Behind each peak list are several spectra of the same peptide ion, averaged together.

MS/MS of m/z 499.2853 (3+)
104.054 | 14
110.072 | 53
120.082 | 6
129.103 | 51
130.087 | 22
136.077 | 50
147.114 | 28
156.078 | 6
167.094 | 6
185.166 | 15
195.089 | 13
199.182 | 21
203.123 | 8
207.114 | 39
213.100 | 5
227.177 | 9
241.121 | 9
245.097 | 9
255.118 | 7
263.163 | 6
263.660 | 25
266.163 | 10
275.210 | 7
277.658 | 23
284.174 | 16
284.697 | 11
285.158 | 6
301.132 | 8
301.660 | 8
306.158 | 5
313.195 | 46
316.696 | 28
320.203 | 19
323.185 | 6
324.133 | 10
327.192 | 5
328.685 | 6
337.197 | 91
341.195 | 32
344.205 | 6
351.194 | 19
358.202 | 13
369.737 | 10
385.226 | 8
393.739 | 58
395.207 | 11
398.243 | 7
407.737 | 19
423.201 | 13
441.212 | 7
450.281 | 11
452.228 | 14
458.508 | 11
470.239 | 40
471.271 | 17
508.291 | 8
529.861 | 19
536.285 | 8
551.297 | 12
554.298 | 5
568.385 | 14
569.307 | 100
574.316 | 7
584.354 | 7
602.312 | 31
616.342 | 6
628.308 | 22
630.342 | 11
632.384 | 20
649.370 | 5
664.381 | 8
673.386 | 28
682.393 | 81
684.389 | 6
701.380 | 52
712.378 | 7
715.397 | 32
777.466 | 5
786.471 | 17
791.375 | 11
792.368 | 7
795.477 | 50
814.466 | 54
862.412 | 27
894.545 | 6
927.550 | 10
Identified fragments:
m/z 147.114: y1 +K
m/z 284.174: y2 +H
m/z 341.195: y3 +G
m/z 470.239: y4 +E
m/z 569.307: y5 +V
m/z 285.158: y5^2+
m/z 682.393: y6 +I
m/z 795.477: y7 +L
m/z 398.243: y7^2+
m/z 894.545: y8 +V
m/z 471.271: b4
m/z 602.312: b5 +M
m/z 301.660: b5^2+
m/z 701.380: b6 +V
m/z 351.194: b6^2+
m/z 814.466: b7 +L
m/z 407.737: b7^2+
m/z 927.550: b8 +I
m/z 129.103: y1-18
m/z 130.087: y1-17
m/z 266.163: y2-18
m/z 323.185: y3-18
m/z 452.228: y4-18
m/z 551.297: y5-18
m/z 664.381: y6-18
m/z 777.466: y7-18
m/z 574.316: a5
m/z 673.386: a6
m/z 786.471: a7
m/z 167.094: int(GH-28)
m/z 195.089: int(GH)
m/z 199.182: int(LI-28)
m/z 227.177: int(LI)
m/z 324.133: int(EGH)
m/z 344.205: int(MVL)
m/z 423.201: int(VEGH)
m/z 104.054: imm. M
m/z 110.072: imm. H
ID: RKGEMVLIVEGHK (99%)
Intensity explained: 54%; Protein's organism: Escherichia coli; Order taken from the database: R1-E4

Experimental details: The sample under study is from Escherichia coli. Peptides were fragmented with HCD.